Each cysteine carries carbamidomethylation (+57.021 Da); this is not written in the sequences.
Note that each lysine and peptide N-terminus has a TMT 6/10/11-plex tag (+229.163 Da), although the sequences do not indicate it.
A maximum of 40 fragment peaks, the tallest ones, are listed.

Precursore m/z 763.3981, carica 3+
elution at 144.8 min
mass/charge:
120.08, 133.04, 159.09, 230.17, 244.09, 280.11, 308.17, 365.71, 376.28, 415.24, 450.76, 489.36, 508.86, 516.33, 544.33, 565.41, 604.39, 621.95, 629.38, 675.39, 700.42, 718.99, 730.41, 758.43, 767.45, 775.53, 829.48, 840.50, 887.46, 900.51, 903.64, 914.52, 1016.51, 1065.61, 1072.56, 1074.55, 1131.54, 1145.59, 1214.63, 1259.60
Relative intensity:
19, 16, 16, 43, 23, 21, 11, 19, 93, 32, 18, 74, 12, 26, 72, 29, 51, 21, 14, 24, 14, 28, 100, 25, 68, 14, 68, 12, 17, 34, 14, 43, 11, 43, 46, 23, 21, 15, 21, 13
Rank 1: SNIWVAGDAACFYDIK [0.99]
Modifications: only the fixed ones
Error: +0.5 ppm
Cleavages seen: 12 of 15
From protein: Apoptosis inducing factor mitochondria associated 1 (AIFM1, A0ABI7W2A8)
Protein's organism: Felis catus
Observed mass: 2287.172 Da
Residues whose order the peaks leave open: S1-I3, G7-D8
Fragment matches: 376.28 = y1, 489.36 = y2, 604.39 = y3, 767.45 = y4, 914.52 = y5, 1074.55 = y6, 1145.59 = y7, 544.33 = b3, 730.41 = b4, 829.48 = b5, 900.51 = b6, 1072.56 = b8, 1214.63 = b10, 516.33 = a3, 244.09 = int AGD, 120.08 = imm(F), 133.04 = imm(C(cam)), 159.09 = imm(W), 230.17 = tag ion

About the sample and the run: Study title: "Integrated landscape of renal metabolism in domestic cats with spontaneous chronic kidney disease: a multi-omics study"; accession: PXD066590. organism=Felis catus. Sample details: material: kidney medulla. Peptides were generated by digestion with trypsin. The mass spectrometer was Orbitrap Fusion Lumos.